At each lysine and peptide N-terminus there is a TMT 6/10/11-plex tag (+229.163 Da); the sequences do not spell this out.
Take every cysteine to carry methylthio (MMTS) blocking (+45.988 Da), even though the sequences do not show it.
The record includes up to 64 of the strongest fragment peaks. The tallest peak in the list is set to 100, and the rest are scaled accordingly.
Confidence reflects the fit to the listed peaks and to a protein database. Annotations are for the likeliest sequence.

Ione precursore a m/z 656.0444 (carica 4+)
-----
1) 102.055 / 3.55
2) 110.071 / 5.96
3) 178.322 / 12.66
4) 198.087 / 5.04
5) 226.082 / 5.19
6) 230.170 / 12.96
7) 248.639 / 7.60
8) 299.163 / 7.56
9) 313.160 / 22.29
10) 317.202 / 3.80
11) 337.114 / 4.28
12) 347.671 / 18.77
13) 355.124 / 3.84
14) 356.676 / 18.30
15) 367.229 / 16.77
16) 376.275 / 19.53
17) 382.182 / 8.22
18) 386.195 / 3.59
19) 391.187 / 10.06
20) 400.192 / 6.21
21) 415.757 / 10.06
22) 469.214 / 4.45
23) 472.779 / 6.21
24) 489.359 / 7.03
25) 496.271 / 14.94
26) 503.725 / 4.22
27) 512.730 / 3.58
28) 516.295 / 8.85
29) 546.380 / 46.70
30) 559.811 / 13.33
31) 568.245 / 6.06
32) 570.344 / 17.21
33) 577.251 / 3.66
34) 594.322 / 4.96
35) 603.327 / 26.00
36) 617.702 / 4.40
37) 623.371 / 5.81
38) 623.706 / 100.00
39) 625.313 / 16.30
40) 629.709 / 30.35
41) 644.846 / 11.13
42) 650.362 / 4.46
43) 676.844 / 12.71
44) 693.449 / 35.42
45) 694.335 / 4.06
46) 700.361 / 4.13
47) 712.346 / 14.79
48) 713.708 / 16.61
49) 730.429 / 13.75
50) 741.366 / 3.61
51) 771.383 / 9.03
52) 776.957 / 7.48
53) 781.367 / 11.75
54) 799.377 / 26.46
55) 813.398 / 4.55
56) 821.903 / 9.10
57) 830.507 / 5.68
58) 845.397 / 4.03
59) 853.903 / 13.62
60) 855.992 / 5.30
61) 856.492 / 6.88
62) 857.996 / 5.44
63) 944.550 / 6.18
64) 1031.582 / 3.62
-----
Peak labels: immonium E at 102.055, immonium H at 110.071, tag ion at 230.170, b_2++ at 248.639, b_3++ at 313.160, b_4-H2O++ at 347.671, b_4++ at 356.676, b_1+ at 367.229, y_1+ at 376.275, b_5-H2O++ at 391.187, b_5++ at 400.192, y_5++ at 415.757, y_7++ at 472.779, y_2+ at 489.359, b_2+ at 496.271, y_8++ at 516.295, y_3+ at 546.380, y_9++ at 559.811, y_10-H2O++ at 594.322, y_10++ at 603.327, b_3+ at 625.313, y_11-CH4SO++ at 644.846, y_11++ at 676.844, y_4+ at 693.449, b_4-H2O+ at 694.335, b_4+ at 712.346, y_12++ at 741.366, a_5+ at 771.383, b_5-H2O+ at 781.367, b_5+ at 799.377, y_5+ at 830.507, y_7+ at 944.550, y_8+ at 1031.582
Proposed sequence: HEESSSS[+79.9663]SEM[+15.9949]SSSGGHFGLK
Probability: 0.40
Other candidates: HEESSS[+79.9663]SSEM[+15.9949]SSSGGHFGLK (0.30); HEESSSSS[+79.9663]EM[+15.9949]SSSGGHFGLK (0.20)
Too few site-determining ions to place the modification firmly.
From protein: Seminal vesicle secretory protein 5 (Svs5, P30933); Location: 80-99; Protein's organism: Mus musculus

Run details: Sample species: Mus musculus. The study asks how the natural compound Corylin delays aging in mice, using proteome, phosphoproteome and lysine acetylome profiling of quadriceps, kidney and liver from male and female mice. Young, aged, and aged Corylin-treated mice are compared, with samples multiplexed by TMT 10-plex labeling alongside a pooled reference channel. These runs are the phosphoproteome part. Conditions of this sample: strain: C57BL/6J; material: quadriceps muscle; extract: TiO2 phosphopeptide enrichment (acetyl-lysine flow-through); sex: male; mixed groups: young, aged, aged + Corylin, pooled reference. The proteins were cleaved with trypsin. Data were collected on Orbitrap Fusion Lumos.